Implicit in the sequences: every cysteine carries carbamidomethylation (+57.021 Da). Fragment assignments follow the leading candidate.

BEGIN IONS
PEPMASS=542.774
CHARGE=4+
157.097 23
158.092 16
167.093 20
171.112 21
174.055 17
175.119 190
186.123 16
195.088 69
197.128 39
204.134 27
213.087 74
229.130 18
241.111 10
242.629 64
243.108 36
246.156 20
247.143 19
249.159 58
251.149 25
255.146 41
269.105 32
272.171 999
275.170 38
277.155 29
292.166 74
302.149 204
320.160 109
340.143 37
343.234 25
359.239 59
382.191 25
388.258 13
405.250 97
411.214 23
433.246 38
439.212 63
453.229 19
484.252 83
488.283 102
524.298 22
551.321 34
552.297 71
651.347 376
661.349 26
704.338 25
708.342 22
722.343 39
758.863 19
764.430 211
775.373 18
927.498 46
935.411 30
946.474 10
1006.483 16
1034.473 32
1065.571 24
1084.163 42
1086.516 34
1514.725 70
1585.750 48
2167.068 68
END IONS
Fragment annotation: y1 (175.119), y2 (272.171), y4 (484.252), y4^2 (242.629), y5^2 (292.166), y12^3 (453.229), b2 (171.112), b3 (302.149), b4 (439.212), b5 (552.297), b12^2 (722.343), b13 (1514.725), b14 (1585.750), y1-NH3 (158.092), y2-NH3 (255.146), a4 (411.214), a5 (524.298), internal VP (197.128), internal PD (213.087), internal MH-CO (241.111), internal HL (251.149), internal MH (269.105), internal AMH (340.143), internal MHL (382.191), internal PSRYEA (704.338)
Putative peptide: VAMHLVCPSRYEAAVPDPR [0.99]
Elemental formula: C94H150N28O27S2; Share of listed intensity explained: 56%; Species: Homo sapiens

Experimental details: The origin of the sample is Homo sapiens. Sample conditions: material: cerebrospinal fluid. Proteolysis: trypsin. Note that the instrument was Q Exactive. Fragment peaks have been charge-reduced to 1+ wherever their charge could be determined.